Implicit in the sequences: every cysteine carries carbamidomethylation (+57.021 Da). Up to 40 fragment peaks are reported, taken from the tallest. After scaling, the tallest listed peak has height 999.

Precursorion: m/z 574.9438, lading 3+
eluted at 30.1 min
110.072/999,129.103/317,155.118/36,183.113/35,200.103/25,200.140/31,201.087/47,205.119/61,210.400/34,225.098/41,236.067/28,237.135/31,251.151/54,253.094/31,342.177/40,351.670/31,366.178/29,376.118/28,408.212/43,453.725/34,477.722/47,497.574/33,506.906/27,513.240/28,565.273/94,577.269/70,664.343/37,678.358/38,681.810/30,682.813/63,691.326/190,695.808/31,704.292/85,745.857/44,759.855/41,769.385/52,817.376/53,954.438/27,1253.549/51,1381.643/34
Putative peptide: KAEMEDLHAQLDHVS
Reliability: very high
Also possible: n/a
PTMs: none; Chemical formula: C72H115N21O26S; Precursor error: +3.1 ppm; Explained intensity: 71%; Cleavages seen: 8 of 14; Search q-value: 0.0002; Observed mass: 1721.810 Da
Matched peaks:
y2+: 205.119
y3+: 342.177
y7+: 769.385
y8++: 453.725
b2+: 200.140
b6+: 704.292
b7+: 817.376
b8+: 954.438
b8++: 477.722
b9++: 513.240
b10++: 577.269
b12+: 1381.643
b12++: 691.326
b13++: 759.855
b2-NH3+: 183.113
b12-NH3++: 682.813
internal AQ: 200.103
internal AE: 201.087
internal DH-CO: 225.098
internal HV: 237.135
internal LH: 251.151
internal DH: 253.094
internal DLH: 366.178
internal MED: 376.118
H immonium: 110.072

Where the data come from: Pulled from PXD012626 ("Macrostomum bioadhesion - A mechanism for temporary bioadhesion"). The specimen is from Macrostomum lignano. Experimental condition: strain: DV1; material: tail tissue; extract: deglycosylated. Proteins were digested with Lys-N. Run on Q Exactive, fragmented with HCD.